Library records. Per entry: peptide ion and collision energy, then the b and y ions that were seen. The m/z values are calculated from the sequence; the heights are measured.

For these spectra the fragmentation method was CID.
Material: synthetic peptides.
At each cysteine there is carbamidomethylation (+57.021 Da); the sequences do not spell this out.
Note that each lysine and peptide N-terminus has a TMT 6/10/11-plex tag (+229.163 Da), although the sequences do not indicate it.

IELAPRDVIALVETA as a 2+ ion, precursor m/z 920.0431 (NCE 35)
343.254:7% [b1]
472.297:16% [b2]
512.803:13% [b7(2+)]
532.298:1% [y5]
562.337:6% [b8(2+)]
585.381:13% [b3]
592.338:1% [y11(2+)]
603.335:4% [y6]
618.879:13% [b9(2+)]
627.856:3% [y12(2+)]
654.398:3% [b10(2+)]
656.418:19% [b4]
684.398:4% [y13(2+)]
710.940:18% [b11(2+)]
716.419:16% [y7]
748.920:6% [y14(2+)]
753.471:6% [b5]
760.474:10% [b12(2+)]
815.487:3% [y8]
824.995:9% [b13(2+)]
875.519:100% [b14(2+)]
909.572:4% [b6]
930.514:4% [y9]
1024.599:10% [b7]
1086.615:3% [y10]
1123.667:6% [b8]
1183.668:16% [y11]
1236.751:13% [b9]
1254.705:7% [y12]
1307.788:6% [b10]
1367.789:7% [y13]
1420.873:3% [b11]
1496.832:10% [y14]

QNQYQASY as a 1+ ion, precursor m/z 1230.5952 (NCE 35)
358.229:4% [b1]
472.272:10% [b2]
600.330:31% [b3]
763.394:44% [b4]
873.374:2% [y7]
891.452:100% [b5]
962.489:89% [b6]
1049.521:73% [b7]

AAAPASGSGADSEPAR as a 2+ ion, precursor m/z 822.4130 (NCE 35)
301.207:19% [b1]
343.209:26% [y3]
372.244:40% [b2]
401.688:2% [y8(2+)]
443.282:44% [b3]
472.251:1% [y4]
517.231:10% [y11(2+)]
540.334:2% [b4]
559.283:100% [y5]
611.371:11% [b5]
636.794:5% [y14(2+)]
672.313:8% [y15(2+)]
674.310:3% [y6]
698.403:16% [b6]
745.348:4% [y7]
755.425:8% [b7]
802.369:23% [y8]
842.457:4% [b8]
889.401:2% [y9]
899.478:2% [b9]
946.422:3% [y10]
970.516:6% [b10]
1033.454:13% [y11]
1085.542:75% [b11]
1104.492:3% [y12]
1172.574:1% [b12]
1201.544:89% [y13]
1272.582:9% [y14]
1301.617:19% [b13]
1343.619:19% [y15]
1469.707:4% [b15]

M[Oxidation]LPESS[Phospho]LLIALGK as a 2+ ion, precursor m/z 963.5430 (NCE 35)
376.276:79% [y1]
377.206:49% [b1]
422.297:2% [y6(2+)]
433.297:40% [y2]
490.290:63% [b2]
546.381:33% [y3]
562.338:7% [y8(2+)]
587.342:9% [b3]
605.854:10% [y9(2+)]
617.418:100% [y4]
670.375:7% [y10(2+)]
716.385:28% [b4]
718.902:62% [y11(2+)]
730.502:45% [y5]
775.444:70% [y12(2+)]
803.417:23% [b5]
843.586:45% [y6]
956.671:13% [y7]
970.415:6% [b6]
1083.500:3% [b7]
1123.669:8% [y8]
1196.583:19% [b8]
1210.701:17% [y9]
1309.668:33% [b9]
1339.744:33% [y10]
1380.705:18% [b10]
1436.796:49% [y11]
1493.789:26% [b11]
1549.880:28% [y12]
1550.810:22% [b12]

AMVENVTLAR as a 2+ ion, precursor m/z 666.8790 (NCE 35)
246.156:5% [y2]
280.182:6% [y5(2+)]
301.207:64% [b1]
359.240:8% [y3]
432.248:72% [b2]
460.288:24% [y4]
531.316:70% [b3]
559.356:16% [y5]
660.359:51% [b4]
673.399:50% [y6]
774.402:83% [b5]
802.442:64% [y7]
873.470:66% [b6]
901.510:75% [y8]
974.518:62% [b7]
1032.551:100% [y9]
1087.602:35% [b8]
1158.639:55% [b9]

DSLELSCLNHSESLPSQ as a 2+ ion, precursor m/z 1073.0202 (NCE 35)
331.161:7% [y3]
345.197:9% [b1]
444.245:1% [y4]
545.313:12% [b3]
674.356:13% [b4]
699.848:17% [b10(2+)]
736.346:1% [y13(2+)]
743.364:17% [b11(2+)]
747.352:3% [y7]
787.440:14% [b5]
800.867:17% [y14(2+)]
807.885:42% [b12(2+)]
851.401:49% [b13(2+)]
857.409:1% [y15(2+)]
874.472:9% [b6]
884.411:10% [y8]
900.925:9% [y16(2+)]
907.943:64% [b14(2+)]
956.470:12% [b15(2+)]
998.454:7% [y9]
999.986:100% [b16(2+)]
1034.503:10% [b7]
1111.538:3% [y10]
1147.587:12% [b8]
1261.630:22% [b9]
1271.568:4% [y11]
1358.600:4% [y12]
1398.688:12% [b10]
1471.685:3% [y13]
1485.720:7% [b11]
1600.727:3% [y14]
1614.763:6% [b12]
1701.795:3% [b13]
1800.843:6% [y16]
1814.879:20% [b14]

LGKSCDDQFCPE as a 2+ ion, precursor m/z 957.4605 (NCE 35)
343.254:2% [b1]
405.144:4% [y3]
560.315:18% [b6(2+)]
617.829:36% [b7(2+)]
680.271:3% [y5]
681.858:13% [b8(2+)]
755.392:22% [b9(2+)]
757.534:4% [b3]
795.298:2% [y6]
835.408:100% [b10(2+)]
844.566:3% [b4]
883.934:21% [b11(2+)]
1119.623:13% [b6]
1234.650:19% [b7]
1362.709:5% [b8]
1509.777:9% [b9]
1571.667:2% [y11]
1669.808:3% [b10]

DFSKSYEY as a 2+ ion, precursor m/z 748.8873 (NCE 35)
345.197:19% [b1]
468.781:14% [b4(2+)]
492.266:5% [b2]
503.258:3% [y6(2+)]
512.297:17% [b5(2+)]
579.298:7% [b3]
593.829:36% [b6(2+)]
658.350:100% [b7(2+)]
918.477:6% [y5]
936.555:1% [b4]
1005.509:11% [y6]
1023.588:2% [b5]
1152.578:25% [y7]
1186.651:1% [b6]

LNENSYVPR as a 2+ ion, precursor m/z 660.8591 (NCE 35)
267.655:6% [y4(2+)]
272.172:18% [y2]
343.254:17% [b1]
371.240:5% [y3]
432.714:4% [y7(2+)]
457.297:12% [b2]
534.303:9% [y4]
586.340:33% [b3]
621.336:16% [y5]
700.383:16% [b4]
735.378:52% [y6]
787.415:32% [b5]
864.421:24% [y7]
950.478:76% [b6]
978.464:75% [y8]
1049.547:100% [b7]
1146.599:14% [b8]

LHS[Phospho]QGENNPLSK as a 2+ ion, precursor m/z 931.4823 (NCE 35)
343.254:6% [b1]
376.276:15% [y1]
463.308:9% [y2]
480.313:10% [b2]
481.221:3% [b6(2+)]
515.790:1% [y7(2+)]
544.301:2% [y8(2+)]
576.392:3% [y3]
643.790:1% [b9(2+)]
673.445:17% [y4]
691.829:2% [y10(2+)]
743.848:100% [b11(2+)]
760.359:6% [y11(2+)]
775.370:3% [b4]
787.488:11% [y5]
832.392:3% [b5]
901.530:22% [y6]
961.434:7% [b6]
1030.573:3% [y7]
1075.477:4% [b7]
1087.594:11% [y8]
1189.520:9% [b8]
1215.653:11% [y9]
1382.651:4% [y10]
1399.657:4% [b10]
1486.689:2% [b11]
1519.710:2% [y11]

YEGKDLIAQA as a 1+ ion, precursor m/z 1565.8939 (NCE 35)
522.276:3% [b2]
936.555:14% [b4]
987.604:2% [y7]
1044.625:16% [y8]
1051.582:100% [b5]
1164.667:55% [b6]
1173.668:8% [y9]
1277.751:96% [b7]
1348.788:53% [b8]
1476.846:65% [b9]